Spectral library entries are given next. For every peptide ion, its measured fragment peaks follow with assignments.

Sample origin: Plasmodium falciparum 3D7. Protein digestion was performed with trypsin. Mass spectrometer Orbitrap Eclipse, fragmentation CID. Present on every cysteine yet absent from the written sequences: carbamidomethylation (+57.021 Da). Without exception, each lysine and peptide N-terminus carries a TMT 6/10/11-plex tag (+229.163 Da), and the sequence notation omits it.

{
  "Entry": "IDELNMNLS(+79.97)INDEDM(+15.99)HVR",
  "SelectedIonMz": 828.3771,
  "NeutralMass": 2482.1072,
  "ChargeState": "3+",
  "ms2": [[774.385,999],[1031.422,970,"y8+"],[768.711,845],[814.451,820,"b5+"],[1059.535,627,"b7+"],[945.492,536,"b6+"],[663.869,487],[784.040,456],[655.357,376],[663.809,320,"y11-H3PO4++"],[1213.527,315,"y10-H3PO4+"],[917.379,295,"y7+"],[700.408,282,"b4+"],[807.044,268,"precursor-CH4SO+++"],[587.322,264,"b3+"],[1106.012,263,"b17-H3PO4++"],[1172.619,243,"b8+"],[1241.641,221,"b9-H3PO4+"],[802.352,219,"y6+"],[673.309,210,"y5+"],[558.282,209,"y4+"],[768.381,199],[586.813,194],[1155.005,190,"b17++"],[1326.611,183,"y11-H3PO4+"],[677.866,182],[1056.484,167,"b16-H3PO4++"],[458.282,161,"b2+"],[720.831,160,"y12-H3PO4++"],[516.215,160,"y8++"],[1354.725,159,"b10-H3PO4+"],[572.757,147,"y9++"],[967.424,146,"y8-CH4SO+"],[607.267,144,"y10-H3PO4++"],[734.888,127],[1013.415,110],[1440.652,109,"y12-H3PO4+"],[1144.507,108,"y9+"],[1097.506,107],[783.888,103],[905.924,102],[1311.504,100,"y10+"],[803.647,100],[494.284,96,"y4-CH4SO+"],[763.039,96],[621.324,96],[411.246,94,"y3+"],[1014.401,91,"y8-NH3+"],[962.519,90],[612.811,89],[656.256,87,"y10++"],[738.353,83,"y6-CH4SO+"],[914.436,80],[730.412,79],[783.711,75],[779.407,75],[1042.499,71,"b7-NH3+"],[803.898,64],[726.375,64],[801.372,63],[786.352,63,"y13-H3PO4++"],[655.300,63,"y5-H2O+"],[1047.970,61],[762.710,61]]
}
Assignment confidence: firm, 99%

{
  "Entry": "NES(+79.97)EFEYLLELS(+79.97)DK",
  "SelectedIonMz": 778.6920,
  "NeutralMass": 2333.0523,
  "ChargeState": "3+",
  "ms2": [[754.833,999],[376.276,995,"y1+"],[658.303,963,"y3+"],[718.326,903],[755.088,809],[661.783,797],[661.283,755],[839.387,683],[491.304,645,"y2+"],[674.413,637],[730.338,598],[673.409,510,"y4-H3PO4+"],[1209.472,507,"b7+ iso1"],[1322.559,463,"b8+ iso1"],[1045.411,456,"b6+"],[1208.477,417,"b7+"],[717.826,407],[722.903,394],[604.741,389],[730.593,373],[560.326,346,"y3-H3PO4+"],[873.900,342],[1321.557,324,"b8+"],[1001.784,321],[783.348,317],[1435.644,307],[883.427,270],[714.043,258],[838.886,254],[756.374,211],[705.851,210],[507.259,207,"y6++"],[754.585,200],[1014.520,199],[730.088,180],[882.409,180],[431.219,177],[802.451,174,"y5-H3PO4+"],[782.846,170],[730.774,165],[313.243,164],[710.795,161],[767.600,156],[1597.838,151],[921.907,150],[686.198,149],[523.207,145],[722.533,144],[981.913,143],[758.112,143],[956.914,141],[551.611,132],[478.347,129],[260.618,125],[260.602,121],[546.190,120],[241.108,120],[294.666,119]]
}
Assignment confidence: firm, 99%